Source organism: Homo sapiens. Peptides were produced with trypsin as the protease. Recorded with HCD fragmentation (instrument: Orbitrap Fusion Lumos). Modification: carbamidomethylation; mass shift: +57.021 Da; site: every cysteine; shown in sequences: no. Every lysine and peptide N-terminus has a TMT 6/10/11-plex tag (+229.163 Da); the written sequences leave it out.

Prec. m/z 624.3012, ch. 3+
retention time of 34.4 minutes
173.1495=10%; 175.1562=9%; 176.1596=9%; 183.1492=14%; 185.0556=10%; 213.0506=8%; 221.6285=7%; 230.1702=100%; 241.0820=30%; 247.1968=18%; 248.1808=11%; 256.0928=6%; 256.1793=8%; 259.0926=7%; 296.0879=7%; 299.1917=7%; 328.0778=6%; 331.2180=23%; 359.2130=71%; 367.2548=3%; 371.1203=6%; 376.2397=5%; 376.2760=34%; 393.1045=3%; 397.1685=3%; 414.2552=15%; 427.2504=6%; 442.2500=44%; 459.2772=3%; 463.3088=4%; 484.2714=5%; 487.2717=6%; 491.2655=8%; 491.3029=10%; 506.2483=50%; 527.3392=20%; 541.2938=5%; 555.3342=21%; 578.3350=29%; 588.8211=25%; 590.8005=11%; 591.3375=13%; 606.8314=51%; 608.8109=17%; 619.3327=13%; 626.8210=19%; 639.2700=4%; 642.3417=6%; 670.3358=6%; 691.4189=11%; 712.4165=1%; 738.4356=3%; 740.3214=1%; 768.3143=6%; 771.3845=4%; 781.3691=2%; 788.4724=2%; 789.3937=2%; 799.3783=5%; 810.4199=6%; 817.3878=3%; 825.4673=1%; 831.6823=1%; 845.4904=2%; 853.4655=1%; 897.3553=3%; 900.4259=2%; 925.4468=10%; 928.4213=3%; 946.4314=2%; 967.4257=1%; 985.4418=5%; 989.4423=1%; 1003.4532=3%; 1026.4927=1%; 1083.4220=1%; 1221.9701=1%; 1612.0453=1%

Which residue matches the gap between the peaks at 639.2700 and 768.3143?
A residue mass of 129.0426, that of glutamate (E), matches the observed gap of 129.0443.

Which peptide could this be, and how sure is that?
S(+79.97)QGGEEEGPLSDK, probability 99%

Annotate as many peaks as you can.
230.1702 cleaved tag; 376.2760 y1; 397.1685 b1; 427.2504 b2-H3PO4; 484.2714 b3-H3PO4; 491.3029 y2; 541.2938 b4-H3PO4; 578.3350 y3; 639.2700 b4; 670.3358 b5-H3PO4; 691.4189 y4; 740.3214 a5; 768.3143 b5; 788.4724 y5; 799.3783 b6-H3PO4; 845.4904 y6; 897.3553 b6; 928.4213 b7-H3PO4; 985.4418 b8-H3PO4; 1083.4220 b8

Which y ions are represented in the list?
y1, y2, y3, y4, y5 and y6.